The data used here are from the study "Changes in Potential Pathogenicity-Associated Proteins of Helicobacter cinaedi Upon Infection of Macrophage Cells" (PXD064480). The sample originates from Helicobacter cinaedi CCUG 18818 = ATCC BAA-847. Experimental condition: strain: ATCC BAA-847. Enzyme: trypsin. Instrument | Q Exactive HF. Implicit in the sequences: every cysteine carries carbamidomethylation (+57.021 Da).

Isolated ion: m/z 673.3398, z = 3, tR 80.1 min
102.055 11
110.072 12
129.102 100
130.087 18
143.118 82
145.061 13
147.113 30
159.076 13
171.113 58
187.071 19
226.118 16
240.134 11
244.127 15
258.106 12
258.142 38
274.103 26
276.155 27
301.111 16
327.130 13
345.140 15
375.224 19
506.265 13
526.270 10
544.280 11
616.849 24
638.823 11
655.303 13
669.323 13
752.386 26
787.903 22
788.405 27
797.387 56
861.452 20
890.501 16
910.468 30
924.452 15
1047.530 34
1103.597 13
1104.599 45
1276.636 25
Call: VASGEAGGITQHIGAYMVEK
Estimated confidence: 99%
Mods: none | Molecular formula: C87H140N24O29S | Monoisotopic mass: 2016.9939 Da | Explained intensity: 79% | Organism: Helicobacter cinaedi | Precursor neutral mass: 2016.998 Da
Interpreted peaks: imm. E at 102.055; imm. H at 110.072; y1-H2O at 129.102; y1-NH3 at 130.087; a2 at 143.118; int SG at 145.061; y1 at 147.113; int AS at 159.076; b2 at 171.113; int GE at 187.071; b3-H2O at 240.134; int GEA at 258.106; b3 at 258.142; int SGE at 274.103; y2 at 276.155; int ASGE at 345.140; y3 at 375.224; y4 at 506.265; y11^2 at 638.823; y5 at 669.323; y14^2 at 752.386; y15^2 at 787.903; y15^2 isotope at 788.405; y7 at 797.387; y8 at 910.468; y18^2 at 924.452; y9 at 1047.530; y11 at 1276.636